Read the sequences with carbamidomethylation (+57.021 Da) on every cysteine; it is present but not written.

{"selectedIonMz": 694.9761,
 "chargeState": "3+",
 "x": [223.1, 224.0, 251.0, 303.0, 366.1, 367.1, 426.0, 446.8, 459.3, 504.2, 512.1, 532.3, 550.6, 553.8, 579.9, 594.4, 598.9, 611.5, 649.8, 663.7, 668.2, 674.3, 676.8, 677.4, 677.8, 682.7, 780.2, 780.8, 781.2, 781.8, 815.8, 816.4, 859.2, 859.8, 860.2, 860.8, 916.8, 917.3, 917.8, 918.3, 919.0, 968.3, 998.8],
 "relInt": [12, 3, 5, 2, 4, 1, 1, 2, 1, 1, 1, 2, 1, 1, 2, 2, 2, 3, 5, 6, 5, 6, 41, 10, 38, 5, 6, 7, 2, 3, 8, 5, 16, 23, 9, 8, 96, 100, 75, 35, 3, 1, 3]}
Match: SYDSADFFEIMDMLDKR (probable)
Chemical formula: C91H135N21O31S2; Calculated mass: 2081.9074 Da; Precursor error: -0.5 ppm; Intensity explained: 29%; Cleavages seen: 5 of 16; From protein: Epsin-1 (ENT1, Q12518); Position in protein: 46-62; Organism: Saccharomyces cerevisiae; Observed mass: 2081.906 Da
Peak assignments: 303.0: y2+, 780.2: y12++, 815.8: y13++, 859.8: y14++, 917.3: y15++, 251.0: b2+, 366.1: b3+, 223.1: a2+, 367.1: b3+ isotope

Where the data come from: Sample from Saccharomyces cerevisiae. The peptides result from digestion with trypsin. Instrument | Orbitrap Eclipse. Fragment m/z values are accurate only to about 0.5.